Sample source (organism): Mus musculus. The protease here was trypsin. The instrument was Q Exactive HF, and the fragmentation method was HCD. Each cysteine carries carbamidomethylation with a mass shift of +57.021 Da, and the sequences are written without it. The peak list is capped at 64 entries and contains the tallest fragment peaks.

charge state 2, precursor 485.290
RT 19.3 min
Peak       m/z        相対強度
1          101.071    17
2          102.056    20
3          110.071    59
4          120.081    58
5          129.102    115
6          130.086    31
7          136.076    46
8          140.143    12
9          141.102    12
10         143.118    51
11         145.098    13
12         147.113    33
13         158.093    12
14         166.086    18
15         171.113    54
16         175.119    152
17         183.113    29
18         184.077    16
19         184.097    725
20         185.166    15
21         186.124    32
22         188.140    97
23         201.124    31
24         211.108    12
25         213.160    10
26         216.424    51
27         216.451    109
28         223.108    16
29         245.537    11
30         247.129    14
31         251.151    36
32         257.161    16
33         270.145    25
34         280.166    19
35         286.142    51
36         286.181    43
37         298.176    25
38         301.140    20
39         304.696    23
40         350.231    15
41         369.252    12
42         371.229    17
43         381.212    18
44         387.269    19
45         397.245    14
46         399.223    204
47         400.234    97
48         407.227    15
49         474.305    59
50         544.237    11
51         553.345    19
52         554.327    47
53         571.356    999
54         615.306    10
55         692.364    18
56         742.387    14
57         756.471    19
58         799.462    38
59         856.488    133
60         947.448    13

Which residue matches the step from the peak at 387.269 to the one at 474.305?
The difference is 87.036, which corresponds to serine (S), residue mass 87.032.

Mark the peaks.
a2 143.118 | y1-NH3 158.093 | b2 171.113 | y1 175.119 | SL-H2O internal 183.113 | LV-CO internal 185.166 | SL internal 201.124 | LV internal 213.160 | y2-NH3 257.161 | PSL-H2O internal 280.166 | GK[Succinyl] internal 286.142 | y5(2+) 286.181 | PSL internal 298.176 | a3 371.229 | b3-H2O 381.212 | y3 387.269 | PSLV internal 397.245 | b3 399.223 | y6(2+) 400.234 | y4 474.305 | y5-H2O 553.345 | y5-NH3 554.327 | y5 571.356 | y6 799.462 | y7 856.488

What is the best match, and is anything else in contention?
LGK[Succinyl]PSLVR
Match confidence: high, 99%
Alternatives: none found

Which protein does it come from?
ATPase family AAA domain-containing protein 3A (Atad3a, Q925I1), residues 278 to 285.

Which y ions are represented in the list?
y1, y3, y4, y5, y6 and y7.

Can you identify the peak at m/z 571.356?
The signal at m/z 571.356 is annotated y5: the last 5 residues (PSLVR), charge 1+.